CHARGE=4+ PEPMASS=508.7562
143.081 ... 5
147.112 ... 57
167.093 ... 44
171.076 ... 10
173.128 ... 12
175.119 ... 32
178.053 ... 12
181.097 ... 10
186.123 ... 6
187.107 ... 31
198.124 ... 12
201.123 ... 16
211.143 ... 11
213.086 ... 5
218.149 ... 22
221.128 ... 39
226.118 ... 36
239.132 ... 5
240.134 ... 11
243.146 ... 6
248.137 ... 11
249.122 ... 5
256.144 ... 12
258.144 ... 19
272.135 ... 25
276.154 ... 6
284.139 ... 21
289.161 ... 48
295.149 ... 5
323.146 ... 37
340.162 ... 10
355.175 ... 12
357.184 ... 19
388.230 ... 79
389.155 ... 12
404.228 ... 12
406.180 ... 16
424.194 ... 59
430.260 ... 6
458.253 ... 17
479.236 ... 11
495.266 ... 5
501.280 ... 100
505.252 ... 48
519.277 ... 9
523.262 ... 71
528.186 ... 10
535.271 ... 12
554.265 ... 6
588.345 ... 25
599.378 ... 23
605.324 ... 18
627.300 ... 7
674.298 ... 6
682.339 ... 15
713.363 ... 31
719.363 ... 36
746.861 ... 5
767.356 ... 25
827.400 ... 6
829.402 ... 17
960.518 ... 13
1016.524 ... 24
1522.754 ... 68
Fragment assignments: 147.112 -> y1 | 218.149 -> y2 | 404.228 -> y3 | 501.280 -> y4 | 713.363 -> y6 | 357.184 -> y6 2+ | 827.400 -> y7 | 535.271 -> y10 2+ | 323.146 -> b2 | 424.194 -> b3 | 523.262 -> b4 | 201.123 -> y2-NH3 | 746.861 -> y14-NH3 2+ | 406.180 -> b3-H2O | 505.252 -> b4-H2O | 167.093 -> a1 | 295.149 -> a2 | 495.266 -> a4 | 243.146 -> internal-GGK | 340.162 -> internal-PQN | 355.175 -> internal-PWA
Proposed sequence: (+57.02)-HQTVPQNTGGKNPDPWAK
Reliability: 0.60
Other candidates: H(+57.02)QTVPQNTGGKNPDPWAK (confidence 0.15)
The site of the modification is ambiguous.

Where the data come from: The sample comes from Homo sapiens. Experimental condition: material: cerebrospinal fluid. Cleavage enzyme: trypsin. Instrument = Q Exactive. The peak lists were processed by MaxQuant, which moves fragments of known charge to their 1+ m/z.